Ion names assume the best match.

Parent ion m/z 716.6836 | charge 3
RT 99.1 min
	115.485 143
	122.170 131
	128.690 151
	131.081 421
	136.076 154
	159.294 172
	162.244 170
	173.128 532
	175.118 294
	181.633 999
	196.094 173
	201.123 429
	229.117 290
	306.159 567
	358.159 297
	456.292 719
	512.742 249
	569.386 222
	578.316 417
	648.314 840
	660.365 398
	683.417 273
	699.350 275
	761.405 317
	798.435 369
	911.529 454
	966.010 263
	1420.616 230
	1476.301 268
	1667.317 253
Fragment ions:
175.118,y1 +R
456.292,y4 +PAI
683.417,y6 +NL
798.435,y7 +D
911.529,y8 +L
578.316,y10(2+) +PM(+15.99)
229.117,b2 +ID
358.159,b3 +E
201.123,a2
136.076,immonium Y
Proposed peptides:
* IDEMYQVNPM(+15.99)LDNLPAIR: 95%
Molecular formula: C93H150N24O30S2 | Monoisotopic mass: 2147.0391 Da | Cleavages seen: 8 of 17 | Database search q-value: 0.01

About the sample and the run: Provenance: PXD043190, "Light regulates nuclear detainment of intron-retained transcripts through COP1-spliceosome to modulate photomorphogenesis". The sample analysed here came from Arabidopsis thaliana. Sample details: genotype: DCS2 overexpression (YFP tag); treatment: immunoprecipitation bait DCS2 (YFP tag). Peptides were generated by digestion with trypsin. Instrument: Orbitrap Fusion; fragmentation: HCD.